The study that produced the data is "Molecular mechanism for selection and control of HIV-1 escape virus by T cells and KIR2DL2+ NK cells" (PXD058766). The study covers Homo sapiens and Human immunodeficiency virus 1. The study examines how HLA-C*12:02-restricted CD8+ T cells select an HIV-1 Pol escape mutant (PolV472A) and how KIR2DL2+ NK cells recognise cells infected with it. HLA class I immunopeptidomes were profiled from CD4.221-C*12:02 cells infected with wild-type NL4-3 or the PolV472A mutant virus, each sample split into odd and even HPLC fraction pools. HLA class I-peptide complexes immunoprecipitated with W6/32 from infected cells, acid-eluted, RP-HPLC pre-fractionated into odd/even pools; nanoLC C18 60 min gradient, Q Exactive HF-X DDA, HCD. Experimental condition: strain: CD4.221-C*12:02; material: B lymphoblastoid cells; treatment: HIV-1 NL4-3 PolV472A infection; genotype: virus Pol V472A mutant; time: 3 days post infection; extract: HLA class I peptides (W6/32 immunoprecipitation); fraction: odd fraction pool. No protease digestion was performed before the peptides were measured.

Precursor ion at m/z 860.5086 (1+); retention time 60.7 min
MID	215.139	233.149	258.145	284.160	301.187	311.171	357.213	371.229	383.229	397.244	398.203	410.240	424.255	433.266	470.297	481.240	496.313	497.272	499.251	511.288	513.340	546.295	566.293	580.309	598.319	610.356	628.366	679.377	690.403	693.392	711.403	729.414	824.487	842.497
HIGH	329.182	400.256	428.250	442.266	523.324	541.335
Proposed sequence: VATGVISTL (70%); LGSAVSLTI (10%); LSGLGLSTL (10%)
The evidence is split between these peptides.
Measured neutral mass: 859.501 Da
Peak assignments under the best match: b(5) = 428.250, b(6) = 541.335, b(6)-H2O = 523.324, b(4) = 329.182, a(5) = 400.256, a(6) = 513.340, b(5)-H2O = 410.240, b(8)-H2O = 711.403, b(7)-H2O = 610.356, TGV internal = 258.145, TGVI internal = 371.229, y(7) = 690.403, precursor-H2O = 842.497, b(7) = 628.366, y(2)-H2O = 215.139, y(4) = 433.266, b(8) = 729.414, GVIS internal = 357.213, y(2) = 233.149, a(4) = 301.187, b(4)-H2O = 311.171